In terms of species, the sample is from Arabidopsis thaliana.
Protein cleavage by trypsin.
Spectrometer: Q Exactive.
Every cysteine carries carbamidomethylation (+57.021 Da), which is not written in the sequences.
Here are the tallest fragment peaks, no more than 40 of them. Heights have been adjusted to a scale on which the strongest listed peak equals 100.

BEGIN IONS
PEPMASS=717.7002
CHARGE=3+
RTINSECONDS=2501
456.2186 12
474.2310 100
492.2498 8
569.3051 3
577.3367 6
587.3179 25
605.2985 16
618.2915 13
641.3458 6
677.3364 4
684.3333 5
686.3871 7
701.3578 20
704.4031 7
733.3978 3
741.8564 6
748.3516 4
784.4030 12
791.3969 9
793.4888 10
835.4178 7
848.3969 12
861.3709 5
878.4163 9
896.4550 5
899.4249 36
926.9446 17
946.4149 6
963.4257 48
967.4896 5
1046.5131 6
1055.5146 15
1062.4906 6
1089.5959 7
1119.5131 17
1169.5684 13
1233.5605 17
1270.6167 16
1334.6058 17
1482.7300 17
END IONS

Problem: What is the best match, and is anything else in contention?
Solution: SFGSLIVLTNGVDM(+15.99)NLPSDR
Certainty: almost certain

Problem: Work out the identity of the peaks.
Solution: 474.2310: y4, 963.4257: y8, 899.4249: y8-CH4SO, 587.3179: y5, 701.3578: y6, 1119.5131: y10, 1334.6058: y12, 1233.5605: y11, 1055.5146: y10-CH4SO, 784.4030: y7-CH4SO, 848.3969: y7, 456.2186: y4-H2O, 492.2498: b5, 704.4031: b7, 686.3871: b7-H2O, 1089.5959: b11, 1062.4906: y9, 684.3333: y6-NH3, 569.3051: y5-H2O

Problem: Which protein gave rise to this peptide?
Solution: Plasma membrane fusion protein (At5g42765, F4K329), residues 183 to 202; it is shared, with other genes numbering 2.

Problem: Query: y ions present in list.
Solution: y4, y5, y6, y7, y8, y9, y10, y11 and y12.

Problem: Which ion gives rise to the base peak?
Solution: Ion: y4. m/z: 474.2310. Corresponds to the last 4 residues (PSDR), charge 1+.

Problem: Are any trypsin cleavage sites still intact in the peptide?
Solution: The peptide contains none.